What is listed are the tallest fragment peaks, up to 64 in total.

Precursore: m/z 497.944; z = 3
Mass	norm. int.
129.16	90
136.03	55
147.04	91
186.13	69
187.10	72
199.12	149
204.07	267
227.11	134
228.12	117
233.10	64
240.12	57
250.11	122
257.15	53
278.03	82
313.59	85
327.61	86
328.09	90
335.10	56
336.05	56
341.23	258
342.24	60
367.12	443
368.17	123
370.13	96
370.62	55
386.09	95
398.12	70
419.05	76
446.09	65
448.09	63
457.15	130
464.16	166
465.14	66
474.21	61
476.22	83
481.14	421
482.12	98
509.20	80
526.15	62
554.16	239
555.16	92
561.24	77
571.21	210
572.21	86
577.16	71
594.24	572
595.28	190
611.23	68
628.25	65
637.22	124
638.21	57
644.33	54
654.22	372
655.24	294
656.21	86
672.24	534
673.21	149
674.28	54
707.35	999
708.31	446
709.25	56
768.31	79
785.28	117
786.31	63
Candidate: KQEANTILLNYGK
Est. probability: 99%
Modified residues: none; Chemical formula: C66H110N18O21; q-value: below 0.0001; Protein match: Fungal lipase-type domain-containing protein (Tery_3825, Q10Y05); Taxon: Trichodesmium erythraeum; Observed mass: 1490.810 Da
Assignments:
y6: 707.35
y5: 594.24
b6: 672.24
y6+i: 708.31
y3: 367.12
y4: 481.14
b6-18: 654.22
y2: 204.07
b5: 571.21
y5+i: 595.28
y4-17: 464.16
b6+i: 673.21
b4: 457.15
y3+i: 368.17
b7: 785.28
y4+i: 482.12
b3: 386.09
y1: 147.04
b2^2: 129.16
b6-18^2: 327.61
b5+i: 572.21
b7-17: 768.31
y2-17: 187.10
y2-18: 186.13
y4-17+i: 465.14
b7+i: 786.31
b2-17: 240.12
Imm-Y: 136.03
b2: 257.15

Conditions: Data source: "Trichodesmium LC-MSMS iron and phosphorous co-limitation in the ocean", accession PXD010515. Source species: Trichodesmium erythraeum IMS101. Conditions of this sample: strain: IMS101. Proteolysis was carried out with trypsin. The instrument used was Orbitrap Fusion. Fragments were measured at unit resolution, so match them within 0.5 m/z.